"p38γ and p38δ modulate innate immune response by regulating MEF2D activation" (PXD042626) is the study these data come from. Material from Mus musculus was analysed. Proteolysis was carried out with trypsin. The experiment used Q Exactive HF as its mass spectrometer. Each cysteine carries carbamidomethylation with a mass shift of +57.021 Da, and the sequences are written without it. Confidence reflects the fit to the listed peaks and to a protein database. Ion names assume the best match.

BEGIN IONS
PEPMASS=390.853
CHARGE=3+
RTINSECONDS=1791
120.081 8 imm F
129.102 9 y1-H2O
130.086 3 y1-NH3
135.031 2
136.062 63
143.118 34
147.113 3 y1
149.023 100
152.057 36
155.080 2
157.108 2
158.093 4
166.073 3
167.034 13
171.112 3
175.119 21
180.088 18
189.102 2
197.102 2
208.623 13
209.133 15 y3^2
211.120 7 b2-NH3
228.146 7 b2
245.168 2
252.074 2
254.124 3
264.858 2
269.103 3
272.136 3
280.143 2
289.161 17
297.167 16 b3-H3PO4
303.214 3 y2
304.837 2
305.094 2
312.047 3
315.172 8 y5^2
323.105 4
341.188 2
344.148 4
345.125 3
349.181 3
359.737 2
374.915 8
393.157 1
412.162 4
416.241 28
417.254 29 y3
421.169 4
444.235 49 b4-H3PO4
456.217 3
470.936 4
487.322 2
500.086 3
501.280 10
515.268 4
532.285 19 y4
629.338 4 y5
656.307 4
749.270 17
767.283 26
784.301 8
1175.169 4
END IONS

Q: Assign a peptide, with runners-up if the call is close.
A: ARS(+79.97)FPDNRK (99%)

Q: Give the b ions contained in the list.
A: b2.

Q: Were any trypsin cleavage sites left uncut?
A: 2, after R2 and R8.